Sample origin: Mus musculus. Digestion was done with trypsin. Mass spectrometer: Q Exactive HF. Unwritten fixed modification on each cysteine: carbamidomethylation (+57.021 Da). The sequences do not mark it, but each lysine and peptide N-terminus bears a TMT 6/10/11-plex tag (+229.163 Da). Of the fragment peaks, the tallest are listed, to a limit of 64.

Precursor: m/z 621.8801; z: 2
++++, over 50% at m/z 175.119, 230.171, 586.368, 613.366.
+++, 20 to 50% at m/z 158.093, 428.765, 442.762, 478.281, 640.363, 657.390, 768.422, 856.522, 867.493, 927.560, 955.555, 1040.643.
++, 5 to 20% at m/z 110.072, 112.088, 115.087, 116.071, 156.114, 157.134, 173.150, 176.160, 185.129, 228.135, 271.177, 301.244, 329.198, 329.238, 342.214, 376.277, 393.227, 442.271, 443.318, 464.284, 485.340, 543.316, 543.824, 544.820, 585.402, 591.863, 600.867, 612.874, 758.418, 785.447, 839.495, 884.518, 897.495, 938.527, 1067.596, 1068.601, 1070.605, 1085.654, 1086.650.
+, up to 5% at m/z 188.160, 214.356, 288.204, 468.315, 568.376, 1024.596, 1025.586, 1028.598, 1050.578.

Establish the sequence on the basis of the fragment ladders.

The neutral mass of the precursor (m/z 621.8801, 2+) is 1241.746 Da.

y ladder, starting at 19.018 for water plus a proton, read from the C-terminus:
y1 175.119: +156.101 = R
y2 288.204: +113.085 = L/I
y? 586.368: +298.164 = an unassigned stretch
y? 758.418: +172.050 = perhaps D + G (order unknown)
What remains between the final y ion and the whole peptide (MH+)? 484.33 = perhaps R + V, after taking off the terminal +229.16 (order unknown)

b series read N-terminus first; origin at a proton (1.007):
b1 329.238: +328.231 = V with the terminal +229.16
b2 485.340: +156.102 = R
b4 657.390: +172.050 = perhaps D + G (order unknown)
b? 785.447: +128.057 = perhaps Q, or A + G (order unknown)
b? 884.518: +99.071 = V
b? 955.555: +71.037 = A
Subtract the last b ion from the whole peptide (MH+, less water): 269.19 = perhaps L/I + R (order unknown)

That gives VR(172.050 Da)(128.057 Da)VALR; these steps do not settle the rest. Leu and Ile weigh the same, so both are written L.

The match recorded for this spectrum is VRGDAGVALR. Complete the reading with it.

- GD: calculated 172.048, observed 172.050
- AG: calculated 128.059, observed 128.057
Whole peptide: calculated 1241.741 Da, measured 1241.746.

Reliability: 99%
Peak identities: 175.119 -> y1, 288.204 -> y2, 586.368 -> y6, 758.418 -> y8, 329.238 -> b1, 485.340 -> b2, 657.390 -> b4, 785.447 -> b6, 393.227 -> b6++, 884.518 -> b7, 442.762 -> b7++, 955.555 -> b8, 478.281 -> b8++, 158.093 -> y1-NH3, 271.177 -> y2-NH3, 342.214 -> y3-NH3, 897.495 -> y9-NH3, 468.315 -> b2-NH3, 640.363 -> b4-NH3, 768.422 -> b6-NH3, 867.493 -> b7-NH3, 938.527 -> b8-NH3, 301.244 -> a1, 856.522 -> a7, 927.560 -> a8, 612.874 -> precursor-H2O++, 613.366 -> precursor-NH3++, 157.134 -> AL-CO internal, 185.129 -> AL internal, 228.135 -> AGV internal, 112.088 -> imm(R-NH3), 230.171 -> tag ion